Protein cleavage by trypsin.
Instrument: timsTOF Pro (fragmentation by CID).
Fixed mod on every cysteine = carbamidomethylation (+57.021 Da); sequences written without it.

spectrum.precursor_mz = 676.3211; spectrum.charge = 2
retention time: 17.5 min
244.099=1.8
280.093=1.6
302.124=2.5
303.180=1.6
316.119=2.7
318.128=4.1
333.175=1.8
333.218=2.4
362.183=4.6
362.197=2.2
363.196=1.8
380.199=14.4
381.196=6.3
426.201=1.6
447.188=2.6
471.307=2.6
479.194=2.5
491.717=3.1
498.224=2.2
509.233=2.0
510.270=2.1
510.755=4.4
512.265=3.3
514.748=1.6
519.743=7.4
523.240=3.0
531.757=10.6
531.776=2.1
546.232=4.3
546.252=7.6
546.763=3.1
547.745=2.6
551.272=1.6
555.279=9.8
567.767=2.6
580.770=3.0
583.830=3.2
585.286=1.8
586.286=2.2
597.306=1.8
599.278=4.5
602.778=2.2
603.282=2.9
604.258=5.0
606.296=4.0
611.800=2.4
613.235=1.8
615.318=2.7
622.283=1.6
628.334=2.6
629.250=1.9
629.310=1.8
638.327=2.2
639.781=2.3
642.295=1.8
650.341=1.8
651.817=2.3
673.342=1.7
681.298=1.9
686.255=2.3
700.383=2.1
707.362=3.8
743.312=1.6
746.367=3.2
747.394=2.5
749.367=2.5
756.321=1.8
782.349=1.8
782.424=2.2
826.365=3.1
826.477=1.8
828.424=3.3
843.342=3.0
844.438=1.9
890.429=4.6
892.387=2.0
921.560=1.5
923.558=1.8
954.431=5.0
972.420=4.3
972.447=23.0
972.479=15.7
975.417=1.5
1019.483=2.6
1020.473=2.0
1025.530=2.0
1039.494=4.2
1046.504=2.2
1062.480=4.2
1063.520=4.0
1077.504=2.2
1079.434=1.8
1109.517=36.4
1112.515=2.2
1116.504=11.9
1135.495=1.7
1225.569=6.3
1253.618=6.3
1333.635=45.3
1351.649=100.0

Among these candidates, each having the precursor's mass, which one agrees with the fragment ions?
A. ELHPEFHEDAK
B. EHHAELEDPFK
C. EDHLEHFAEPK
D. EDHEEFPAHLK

Answer: A

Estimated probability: 99%
Marked peaks: y3+ 333.175, y5+ 599.278, y6+ 746.367, y8+ 972.447, y9+ 1109.517, y10++ 611.800, b3+ 380.199, b5+ 606.296, b7+ 890.429, b8+ 1019.483, y8-H2O+ 954.431, y9-H2O++ 546.252, y10-NH3++ 603.282, b3-H2O+ 362.183, b9-H2O+ 1116.504, p+ 1351.649, EDA internal 316.119